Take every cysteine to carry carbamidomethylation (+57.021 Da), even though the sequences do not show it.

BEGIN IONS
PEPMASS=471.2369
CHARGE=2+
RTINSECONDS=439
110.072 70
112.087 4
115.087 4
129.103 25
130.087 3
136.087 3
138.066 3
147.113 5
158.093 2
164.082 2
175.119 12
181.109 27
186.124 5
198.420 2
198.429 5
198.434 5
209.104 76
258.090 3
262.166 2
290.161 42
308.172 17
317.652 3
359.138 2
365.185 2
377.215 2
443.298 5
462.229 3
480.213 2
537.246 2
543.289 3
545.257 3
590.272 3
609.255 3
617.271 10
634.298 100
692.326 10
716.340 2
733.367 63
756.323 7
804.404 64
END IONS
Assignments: 175.12 is y1 +R | 377.22 is y3 +TT | 537.25 is y4 +C | 634.30 is y5 +P | 317.65 is y5²⁺ | 733.37 is y6 +V | 804.40 is y7 +A | 209.10 is b2 +HA | 308.17 is b3 +V | 158.09 is y1-NH3 | 617.27 is y5-NH3 | 716.34 is y6-NH3 | 290.16 is b3-H2O | 181.11 is a2 | 462.23 is precursor-H2O²⁺ | 258.09 is internal PC | 359.14 is internal PCT | 110.07 is imm(H) | 112.09 is imm(R-NH3)
Proposed peptide: HAVPCTTR (confidence 99%)
Modifications: only the fixed ones
Formula: C38H64N14O12S
Calculated mass: 940.4549 Da
Error: +4.6 ppm
Bonds covered: 6 of 7

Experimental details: The sample was sourced from Homo sapiens. Conditions of this sample: strain: HEK293; material: cells; fraction: 06. The enzyme used for digestion was trypsin. The method of fragmentation was HCD.